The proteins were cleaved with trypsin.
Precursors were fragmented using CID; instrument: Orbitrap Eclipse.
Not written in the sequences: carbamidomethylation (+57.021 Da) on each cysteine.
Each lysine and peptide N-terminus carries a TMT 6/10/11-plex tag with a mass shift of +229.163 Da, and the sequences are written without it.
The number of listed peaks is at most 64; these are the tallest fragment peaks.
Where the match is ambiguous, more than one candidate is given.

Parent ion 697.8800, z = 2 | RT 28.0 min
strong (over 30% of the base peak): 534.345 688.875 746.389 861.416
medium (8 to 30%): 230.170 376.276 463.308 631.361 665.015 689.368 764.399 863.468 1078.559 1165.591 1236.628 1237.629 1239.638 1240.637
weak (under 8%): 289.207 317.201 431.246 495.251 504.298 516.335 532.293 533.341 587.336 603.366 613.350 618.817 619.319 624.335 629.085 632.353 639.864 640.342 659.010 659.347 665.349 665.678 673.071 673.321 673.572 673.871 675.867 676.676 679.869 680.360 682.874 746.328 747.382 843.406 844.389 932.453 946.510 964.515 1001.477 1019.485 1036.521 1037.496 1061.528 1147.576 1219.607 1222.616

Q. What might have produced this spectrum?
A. SNTVDDASK, probability 0.99

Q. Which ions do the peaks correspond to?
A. 376.276 (y1+), 463.308 (y2+), 534.345 (y3+), 764.399 (y5+), 863.468 (y6+), 964.515 (y7+), 1078.559 (y8+), 317.201 (b1+), 431.246 (b2+), 532.293 (b3+), 631.361 (b4+), 746.389 (b5+), 861.416 (b6+), 932.453 (b7+), 1019.485 (b8+), 516.335 (y3-H2O+), 946.510 (y7-H2O+), 1061.528 (y8-NH3+), 613.350 (b4-H2O+), 843.406 (b6-H2O+), 844.389 (b6-NH3+), 1001.477 (b8-H2O+), 289.207 (a1+), 504.298 (a3+), 603.366 (a4+), 688.875 (precursor-H2O++), 689.368 (precursor-NH3++), 230.170 (intact tag)

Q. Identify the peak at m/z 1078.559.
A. m/z 1078.559, ion y8+, the last 8 residues (NTVDDASK), charge 1+.

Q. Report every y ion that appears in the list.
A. y1, y2, y3, y5, y6, y7 and y8.